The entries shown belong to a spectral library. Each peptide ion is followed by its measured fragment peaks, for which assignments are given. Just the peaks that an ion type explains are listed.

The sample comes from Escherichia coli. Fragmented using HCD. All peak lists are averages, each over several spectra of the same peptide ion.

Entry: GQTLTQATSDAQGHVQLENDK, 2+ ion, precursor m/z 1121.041
287.135 999 b3
1541.718 909 y14
1612.754 887 y15
269.124 724 b3-H2O
1039.515 682 y9
746.367 667 y6
1440.670 653 y13
186.087 593 b2
376.182 572 y3
618.309 569 y5
1238.611 559 y11
845.436 520 y7
505.225 497 y4
382.208 494 b4-H2O
1841.857 480 y17
729.340 290 y6-NH3
1353.638 281 y12
1167.573 266 y10
982.495 253 y8
483.256 244 b5-H2O
1740.814 227 y16
501.267 223 b5
1495.713 212 b15
1723.785 207 y16-NH3
1396.640 204 b14
700.362 197 b7
611.313 193 b6-H2O
169.061 178 b2-NH3
487.214 174 y4-H2O
1150.552 156 y10-NH3
262.139 148 y2
682.352 143 b7-H2O
1623.769 141 b16
400.221 130 b4
316.186 127 TLT internal
629.325 101 b6
Certainty: almost certain

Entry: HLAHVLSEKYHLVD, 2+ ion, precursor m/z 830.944
251.152 999 b2
223.157 510 a2
714.896 477 b12++
764.430 442 b13++
304.179 326 b3-H2O
1410.748 274 y12
658.353 268 b11++
558.320 264 b5
322.190 250 b3
1103.580 206 y9
671.401 174 b6
1339.711 171 y11
459.249 157 b4
483.260 151 y4
1202.647 126 y10
1160.630 120 b10-H2O
990.496 118 y8
705.882 110 y12++
821.940 110 parent-H2O++
530.323 105 a5
308.174 92 AHV internal
209.105 87 AH internal
887.478 80 b8
431.254 79 a4
301.131 70 YH internal
774.416 69 y6
646.330 67 y5
414.216 66 YHL internal
589.825 62 b10++
Certainty: almost certain